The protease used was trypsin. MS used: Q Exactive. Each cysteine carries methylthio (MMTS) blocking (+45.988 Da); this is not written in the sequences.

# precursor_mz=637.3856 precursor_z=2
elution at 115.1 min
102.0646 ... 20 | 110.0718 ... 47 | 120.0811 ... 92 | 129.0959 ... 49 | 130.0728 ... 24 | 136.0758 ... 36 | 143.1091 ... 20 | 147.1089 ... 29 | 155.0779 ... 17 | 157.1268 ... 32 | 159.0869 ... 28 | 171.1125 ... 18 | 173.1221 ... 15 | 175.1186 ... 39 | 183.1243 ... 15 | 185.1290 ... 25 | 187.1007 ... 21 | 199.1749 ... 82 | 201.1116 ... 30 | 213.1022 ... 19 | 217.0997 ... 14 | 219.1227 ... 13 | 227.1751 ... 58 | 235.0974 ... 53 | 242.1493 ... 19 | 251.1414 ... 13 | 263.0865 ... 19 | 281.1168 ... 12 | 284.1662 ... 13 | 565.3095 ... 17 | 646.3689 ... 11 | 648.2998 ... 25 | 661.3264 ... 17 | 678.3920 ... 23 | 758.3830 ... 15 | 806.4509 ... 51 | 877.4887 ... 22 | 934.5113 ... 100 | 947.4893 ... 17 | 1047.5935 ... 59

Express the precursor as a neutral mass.
Result 1272.757 Da; calc: (m/z − 1.00728) × 2.

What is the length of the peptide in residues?
The peptide is 13 residues long.

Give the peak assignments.
y1 +R (175.1186) | y5 (565.3095) | y6 +L (678.3920) | y8 +GA (806.4509) | y9 +A (877.4887) | y10 +G (934.5113) | y11 +L (1047.5935) | b2 +LL (227.1751) | int(LGA) (242.1493) | Imm-Y (136.0758)

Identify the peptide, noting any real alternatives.
LLLGAGALAYGVR (very high)

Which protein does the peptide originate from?
Prohibitin-2 (PHB2, Q5ZMN3), residues 25 to 37.

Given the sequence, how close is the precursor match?
Calculation gives m/z 637.3850, hence an error of +1.0 ppm.